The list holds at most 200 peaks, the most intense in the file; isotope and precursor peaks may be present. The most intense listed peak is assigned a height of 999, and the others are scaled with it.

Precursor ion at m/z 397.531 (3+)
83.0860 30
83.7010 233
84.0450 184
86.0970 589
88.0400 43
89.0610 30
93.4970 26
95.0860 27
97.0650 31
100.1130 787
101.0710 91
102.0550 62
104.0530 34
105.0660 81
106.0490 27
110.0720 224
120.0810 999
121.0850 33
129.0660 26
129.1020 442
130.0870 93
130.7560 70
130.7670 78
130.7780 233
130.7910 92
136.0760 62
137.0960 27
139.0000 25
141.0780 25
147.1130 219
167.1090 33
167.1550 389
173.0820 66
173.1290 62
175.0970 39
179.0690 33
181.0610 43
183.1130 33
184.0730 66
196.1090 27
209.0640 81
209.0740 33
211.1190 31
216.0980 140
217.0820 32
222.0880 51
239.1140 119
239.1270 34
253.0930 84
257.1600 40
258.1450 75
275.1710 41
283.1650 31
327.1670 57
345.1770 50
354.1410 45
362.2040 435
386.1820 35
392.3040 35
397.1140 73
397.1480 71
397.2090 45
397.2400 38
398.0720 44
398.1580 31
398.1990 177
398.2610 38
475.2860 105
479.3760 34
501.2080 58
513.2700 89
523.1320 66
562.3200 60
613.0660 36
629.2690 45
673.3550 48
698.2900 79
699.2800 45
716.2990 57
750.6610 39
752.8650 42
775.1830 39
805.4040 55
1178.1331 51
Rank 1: FTHDQSISQK
Conf.: 0.99
Modifications: none
Chemical formula: C51H79N15O18
Share of listed intensity explained: 53%
Bonds covered: 7 of 9
Species: Homo sapiens
Neutral mass: 1189.571 Da
Peak labels: 120.0810 (F immonium) | 86.0970 (L/I immonium) | 129.1020 (y1-H2O) | 362.2040 (y3) | 110.0720 (H immonium) | 147.1130 (y1) | 84.0450 (Q-NH3 immonium) | 216.0980 (int QS) | 239.1140 (int TH) | 475.2860 (y4) | 130.0870 (y1-NH3) | 101.0710 (Q immonium) | 253.0930 (int HD) | 698.2900 (b6-H2O) | 258.1450 (y2-NH3) | 562.3200 (y5) | 501.2080 (b4) | 716.2990 (b6) | 805.4040 (y7) | 345.1770 (y3-NH3) | 673.3550 (y6-NH3) | 629.2690 (b5) | 699.2800 (b6-NH3) | 354.1410 (int THD) | 88.0400 (D immonium) | 275.1710 (y2) | 257.1600 (y2-H2O) | 386.1820 (b3) | 121.0850 (F immonium 13C) | 211.1190 (int TH-CO)

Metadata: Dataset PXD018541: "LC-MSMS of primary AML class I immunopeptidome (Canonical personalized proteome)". Species: Homo sapiens. Sample conditions: material: leukemic blasts; clinical group: acute myeloid leukemia; extract: MHC class I peptides. Was there a digestion step? No, the peptides were measured without protease treatment. What were the spectra measured on? Q Exactive HF.